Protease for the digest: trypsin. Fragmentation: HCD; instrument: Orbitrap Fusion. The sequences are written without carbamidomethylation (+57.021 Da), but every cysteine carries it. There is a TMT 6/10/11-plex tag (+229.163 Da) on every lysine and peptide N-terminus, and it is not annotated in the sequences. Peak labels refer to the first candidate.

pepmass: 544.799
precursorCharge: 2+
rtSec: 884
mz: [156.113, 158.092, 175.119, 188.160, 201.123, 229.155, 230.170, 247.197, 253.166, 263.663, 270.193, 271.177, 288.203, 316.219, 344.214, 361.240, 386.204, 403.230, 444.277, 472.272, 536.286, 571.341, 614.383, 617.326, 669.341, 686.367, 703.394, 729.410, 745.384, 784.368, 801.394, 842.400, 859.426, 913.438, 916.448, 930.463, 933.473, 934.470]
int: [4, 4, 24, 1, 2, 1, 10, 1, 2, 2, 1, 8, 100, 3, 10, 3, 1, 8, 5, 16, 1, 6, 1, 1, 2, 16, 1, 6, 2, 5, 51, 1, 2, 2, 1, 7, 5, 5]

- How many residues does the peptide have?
  It contains 7 residues.

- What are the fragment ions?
  158.092 = y1-NH3, 175.119 = y1, 230.170 = tag ion, 270.193 = y2-H2O, 271.177 = y2-NH3, 288.203 = y2, 316.219 = a1, 344.214 = b1, 386.204 = y3-NH3, 403.230 = y3, 444.277 = a2, 472.272 = b2, 536.286 = precursor-NH3++, 571.341 = b3, 617.326 = y5, 669.341 = b4-NH3, 686.367 = b4, 745.384 = y6, 784.368 = b5-NH3, 801.394 = b5

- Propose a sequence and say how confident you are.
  {"NQVDDIR": "99%"}